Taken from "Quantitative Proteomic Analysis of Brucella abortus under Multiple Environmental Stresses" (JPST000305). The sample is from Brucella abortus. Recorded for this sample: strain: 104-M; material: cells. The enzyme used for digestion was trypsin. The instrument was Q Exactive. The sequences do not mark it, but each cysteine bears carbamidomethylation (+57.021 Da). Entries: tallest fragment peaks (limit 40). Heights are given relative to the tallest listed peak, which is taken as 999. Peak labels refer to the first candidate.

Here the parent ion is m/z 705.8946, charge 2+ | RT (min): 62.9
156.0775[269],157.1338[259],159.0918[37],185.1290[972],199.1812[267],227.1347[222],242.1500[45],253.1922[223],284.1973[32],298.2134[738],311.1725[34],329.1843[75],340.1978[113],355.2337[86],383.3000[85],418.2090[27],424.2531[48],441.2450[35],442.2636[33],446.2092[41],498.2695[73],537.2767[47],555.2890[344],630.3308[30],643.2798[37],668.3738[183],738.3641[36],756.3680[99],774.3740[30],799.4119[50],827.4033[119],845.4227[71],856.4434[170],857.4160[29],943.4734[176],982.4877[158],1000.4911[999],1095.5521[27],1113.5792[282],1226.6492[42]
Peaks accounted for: 156.0775 -> y1 +H; 340.1978 -> y3 +LA; 441.2450 -> y4 +T; 498.2695 -> y5 +G; 555.2890 -> y6 +G; 668.3738 -> y7 +I; 799.4119 -> y8 +M; 856.4434 -> y9 +G; 943.4734 -> y10 +S; 1000.4911 -> y11 +G; 1113.5792 -> y12 +I; 1226.6492 -> y13 +L; 185.1290 -> b2 +IA; 298.2134 -> b3 +L; 537.2767 -> y6-H2O; 982.4877 -> y11-H2O; 1095.5521 -> y12-H2O; 157.1338 -> a2; 284.1973 -> internal-LIG; 329.1843 -> internal-IGGT; 355.2337 -> internal-ALIG
First choice: IALIGSGMIGGTLAH
Reliability: 99%
Other candidates: none close
Modifications: none | Chemical formula: C62H107N17O18S | Calculated monoisotopic mass: 1409.7701 Da | Precursor mass error: +3.2 ppm | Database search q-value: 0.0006 | Source protein: Malate dehydrogenase (mdh, Q57AX1) | Position in protein: 6-20 | Organism: Brucella abortus | Termini: one end was not made by the enzyme